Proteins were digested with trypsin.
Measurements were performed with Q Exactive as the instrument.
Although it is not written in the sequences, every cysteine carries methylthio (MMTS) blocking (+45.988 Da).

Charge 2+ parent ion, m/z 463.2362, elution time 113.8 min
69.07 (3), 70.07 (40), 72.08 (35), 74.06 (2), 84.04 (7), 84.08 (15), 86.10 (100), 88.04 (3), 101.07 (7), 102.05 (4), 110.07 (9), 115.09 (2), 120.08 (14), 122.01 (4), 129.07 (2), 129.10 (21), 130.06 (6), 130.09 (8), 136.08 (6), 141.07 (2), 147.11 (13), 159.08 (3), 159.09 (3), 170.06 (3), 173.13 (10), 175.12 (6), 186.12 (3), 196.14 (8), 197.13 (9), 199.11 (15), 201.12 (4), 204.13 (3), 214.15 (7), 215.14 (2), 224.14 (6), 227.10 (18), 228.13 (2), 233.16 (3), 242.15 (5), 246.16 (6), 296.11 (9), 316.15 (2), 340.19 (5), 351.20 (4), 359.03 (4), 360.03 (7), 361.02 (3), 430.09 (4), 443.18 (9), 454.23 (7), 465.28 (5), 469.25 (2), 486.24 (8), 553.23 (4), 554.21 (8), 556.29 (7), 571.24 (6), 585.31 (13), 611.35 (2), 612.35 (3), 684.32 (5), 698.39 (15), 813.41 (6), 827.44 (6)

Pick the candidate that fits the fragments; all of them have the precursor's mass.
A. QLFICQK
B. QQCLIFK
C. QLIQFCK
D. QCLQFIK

Answer C: QLIQFCK.

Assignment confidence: secure, 99%
Fragment matches: Imm-Q-NH3 84.04, Imm-K-NH3 84.08, Imm-L/I 86.10, a1 101.07, Imm-F 120.08, y1-H2O 129.10, y1-NH3 130.09, y1 147.11, a2 214.15, b2-H2O 224.14, b2 242.15, y2 296.11, y3 443.18, precursor-H2O 2+ 454.23, b4-H2O 465.28, y4-H2O 553.23, y4-NH3 554.21, y4 571.24, b5-H2O 612.35, y5 684.32
Likely also present: LSDLFFGK, 2+, precursor 463.75. Ions: b2 201.12, y2 204.13, b3 316.15, y3 351.20, y5 611.35, y7 813.41